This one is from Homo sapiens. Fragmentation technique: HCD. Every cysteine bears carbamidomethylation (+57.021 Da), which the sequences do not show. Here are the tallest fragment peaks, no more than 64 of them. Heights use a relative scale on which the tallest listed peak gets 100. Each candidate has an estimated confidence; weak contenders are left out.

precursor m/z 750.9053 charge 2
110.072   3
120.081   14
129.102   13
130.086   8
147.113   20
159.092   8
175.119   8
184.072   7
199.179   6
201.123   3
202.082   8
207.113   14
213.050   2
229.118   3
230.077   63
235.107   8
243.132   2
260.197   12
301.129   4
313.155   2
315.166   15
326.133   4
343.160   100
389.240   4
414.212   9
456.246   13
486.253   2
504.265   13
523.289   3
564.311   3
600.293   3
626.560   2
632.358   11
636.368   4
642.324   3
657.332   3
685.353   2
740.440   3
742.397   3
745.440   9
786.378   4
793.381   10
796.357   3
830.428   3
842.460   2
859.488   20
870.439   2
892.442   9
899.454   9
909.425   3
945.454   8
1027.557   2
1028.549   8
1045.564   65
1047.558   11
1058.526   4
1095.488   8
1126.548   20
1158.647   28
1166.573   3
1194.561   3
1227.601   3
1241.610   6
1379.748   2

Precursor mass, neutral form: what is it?
First m/z − 1.00728, then × 2: 1499.796 Da.

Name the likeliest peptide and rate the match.
NDLIWNIKDELK
Posterior probability: 99%
Other contenders: none

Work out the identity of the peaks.
mz,ion
129.102,y1-H2O+
130.086,y1-NH3+
147.113,y1+
159.092,immonium W
201.123,int DL-CO
202.082,a2+
213.050,b2-NH3+
229.118,int DL
230.077,b2+
243.132,int EL
260.197,y2+
301.129,int WN
315.166,a3+
326.133,b3-NH3+
343.160,b3+
389.240,y3+
414.212,int IWN
456.246,b4+
486.253,y4-H2O+
504.265,y4+
523.289,y8++
632.358,y5+
636.368,y10++
642.324,b5+
742.397,parent-NH3++
745.440,y6+
842.460,y7-NH3+
859.488,y7+
1027.557,y8-H2O+
1028.549,y8-NH3+
1045.564,y8+
1158.647,y9+
1241.610,b10+

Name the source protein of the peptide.
Poly [ADP-ribose] polymerase 1 (PARP1, P09874), residues 242 to 253.

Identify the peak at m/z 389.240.
m/z 389.240, ion y3+, the last 3 residues (ELK), charge 1+.

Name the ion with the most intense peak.
The annotation at m/z 343.160 is b3+, which stands for the first 3 residues (NDL), charge 1+.